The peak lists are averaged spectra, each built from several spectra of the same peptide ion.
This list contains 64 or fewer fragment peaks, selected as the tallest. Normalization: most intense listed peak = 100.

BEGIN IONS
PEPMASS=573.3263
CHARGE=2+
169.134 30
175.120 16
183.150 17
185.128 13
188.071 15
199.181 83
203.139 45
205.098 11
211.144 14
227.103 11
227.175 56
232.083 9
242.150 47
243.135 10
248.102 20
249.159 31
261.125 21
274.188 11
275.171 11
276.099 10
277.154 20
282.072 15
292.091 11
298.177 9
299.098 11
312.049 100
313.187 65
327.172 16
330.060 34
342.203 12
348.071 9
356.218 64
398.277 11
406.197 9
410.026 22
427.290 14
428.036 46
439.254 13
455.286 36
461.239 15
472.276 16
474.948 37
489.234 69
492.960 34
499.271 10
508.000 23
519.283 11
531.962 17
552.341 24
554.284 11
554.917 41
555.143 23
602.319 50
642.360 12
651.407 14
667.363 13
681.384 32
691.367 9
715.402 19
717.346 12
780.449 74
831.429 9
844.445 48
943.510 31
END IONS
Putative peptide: LIEVPVEYIA
Confidence: 99%
Molecular formula: C55H88N10O16; Monoisotopic mass: 1144.6380 Da; Share of listed intensity explained: 37%; Backbone bonds with an ion: 7 of 9; From protein: DNA-directed RNA polymerase subunit beta (rpoB, P0A8V2); Residues: 284-293; Order not fixed by the main ion series: I9-A10
Explained peaks:
ion	m/z
a2+	199.181
b7+	780.449
internal PVEY	489.234
b3+	356.218
b2+	227.175
internal PVEYI	602.319
y2+	203.139
b4+	455.286
b8+	943.510
b5+	552.341
a4+	427.290
b6+	651.407
internal IEVP	439.254
y2-H2O+	185.128
internal IEV	342.203
internal EYI	406.197
y6+	691.367

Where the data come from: Taxon: Escherichia coli. Acquired with HCD fragmentation.